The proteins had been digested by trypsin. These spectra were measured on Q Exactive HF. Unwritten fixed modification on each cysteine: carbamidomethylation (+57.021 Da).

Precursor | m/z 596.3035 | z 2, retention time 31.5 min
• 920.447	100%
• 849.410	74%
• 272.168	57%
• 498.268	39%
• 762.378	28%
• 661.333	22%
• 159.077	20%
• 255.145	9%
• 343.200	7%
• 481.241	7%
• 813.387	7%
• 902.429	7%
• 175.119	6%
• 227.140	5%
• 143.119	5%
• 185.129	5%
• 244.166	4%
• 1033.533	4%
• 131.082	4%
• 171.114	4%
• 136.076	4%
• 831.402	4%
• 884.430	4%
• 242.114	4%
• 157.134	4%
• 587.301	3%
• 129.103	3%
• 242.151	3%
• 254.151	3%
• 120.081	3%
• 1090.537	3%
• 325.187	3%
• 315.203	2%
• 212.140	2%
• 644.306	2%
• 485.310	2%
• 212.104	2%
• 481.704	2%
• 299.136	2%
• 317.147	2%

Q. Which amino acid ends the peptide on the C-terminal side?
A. It is arginine (R).

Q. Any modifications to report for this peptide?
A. Nope.

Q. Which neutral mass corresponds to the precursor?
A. The expression (m/z − 1.00728) × 2 evaluates to 1190.592 Da.

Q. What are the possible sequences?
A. TGIASTYPEPR
Chance of being right: 99%

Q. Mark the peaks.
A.
920.447 → b(9)
849.410 → y(7)
272.168 → y(2)
498.268 → y(4)
762.378 → y(6)
661.333 → y(5)
159.077 → b(2)
255.145 → y(2)-NH3
343.200 → b(4)
481.241 → y(4)-NH3
902.429 → b(9)-H2O
175.119 → y(1)
143.119 → internal GI-CO
185.129 → internal IA
244.166 → a(3)
1033.533 → y(9)
131.082 → a(2)
171.114 → internal GI
136.076 → Imm-Y
831.402 → y(7)-H2O
157.134 → internal IA-CO
587.301 → prec-H2O++
242.151 → internal GIA
254.151 → b(3)-H2O
325.187 → b(4)-H2O
315.203 → a(4)
644.306 → y(5)-NH3

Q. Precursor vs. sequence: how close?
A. The calculated m/z is 596.3039, so the error is -0.6 ppm.

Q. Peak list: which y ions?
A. y1, y2, y4, y5, y6, y7 and y9.

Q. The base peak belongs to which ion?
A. m/z 920.447 is b(9): the first 9 residues (TGIASTYPE), charge 1+.

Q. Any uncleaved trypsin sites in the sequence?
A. No missed cleavages.